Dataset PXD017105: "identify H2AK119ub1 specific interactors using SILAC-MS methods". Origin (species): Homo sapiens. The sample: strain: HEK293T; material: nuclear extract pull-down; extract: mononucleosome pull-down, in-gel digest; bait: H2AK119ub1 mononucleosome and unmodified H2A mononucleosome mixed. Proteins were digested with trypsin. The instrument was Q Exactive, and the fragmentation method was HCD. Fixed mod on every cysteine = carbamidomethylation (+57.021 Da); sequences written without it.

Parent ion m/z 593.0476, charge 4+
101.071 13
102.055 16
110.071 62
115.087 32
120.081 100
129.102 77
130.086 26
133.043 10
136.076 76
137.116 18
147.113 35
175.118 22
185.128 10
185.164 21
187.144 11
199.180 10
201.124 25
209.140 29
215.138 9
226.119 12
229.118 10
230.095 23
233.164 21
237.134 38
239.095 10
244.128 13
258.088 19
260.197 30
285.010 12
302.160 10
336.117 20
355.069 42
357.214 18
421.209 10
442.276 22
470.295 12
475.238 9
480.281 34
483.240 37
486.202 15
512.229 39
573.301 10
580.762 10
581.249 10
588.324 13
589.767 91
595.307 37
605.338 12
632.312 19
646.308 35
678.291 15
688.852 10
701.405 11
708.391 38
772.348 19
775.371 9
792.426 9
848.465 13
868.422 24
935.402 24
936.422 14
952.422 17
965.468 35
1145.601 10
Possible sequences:
1) HVM(+15.99)QPYYKDILPCLDGYLK, 99%
Modifications: oxidation on M3
Calculated monoisotopic mass: 2368.1596 Da
Explained intensity: 62%
Bond coverage: 13 of 18
Source protein: DNA-dependent protein kinase catalytic subunit (PRKDC, P78527)
Measured neutral mass: 2368.161 Da
Stretches of unproven order: H1-V2, M3-Q4, P5-Y6, K8-D9, G16-Y17
Fragment matches:
101.071 13 imm(Q)
102.055 16 none
110.071 62 imm(H)
115.087 32 none
120.081 100 none
129.102 77 y(1)-H2O
130.086 26 y(1)-NH3
133.043 10 imm(C(cam))
136.076 76 imm(Y)
137.116 18 none
147.113 35 y(1)
175.118 22 none
185.128 10 none
185.164 21 none
187.144 11 none
199.180 10 none
201.124 25 DI-CO internal
209.140 29 a(2)
215.138 9 none
226.119 12 QP internal
229.118 10 DI internal
230.095 23 none
233.164 21 none
237.134 38 b(2)
239.095 10 none
244.128 13 KD internal
258.088 19 none
260.197 30 y(2)
285.010 12 none
302.160 10 none
336.117 20 DGY internal
355.069 42 none
357.214 18 KDI internal
421.209 10 none
442.276 22 none
470.295 12 KDIL internal
475.238 9 none
480.281 34 y(4)
483.240 37 y(8)++
486.202 15 PCLD internal
512.229 39 b(4)
573.301 10 none
580.762 10 b(9)-H2O++
581.249 10 b(9)-NH3++
588.324 13 none
589.767 91 b(9)++
595.307 37 y(5)
605.338 12 none
632.312 19 none
646.308 35 b(10)++
678.291 15 none
688.852 10 none
701.405 11 none
708.391 38 y(6)
772.348 19 b(6)
775.371 9 none
792.426 9 none
848.465 13 none
868.422 24 y(7)
935.402 24 b(7)
936.422 14 none
952.422 17 none
965.468 35 y(8)
1145.601 10 none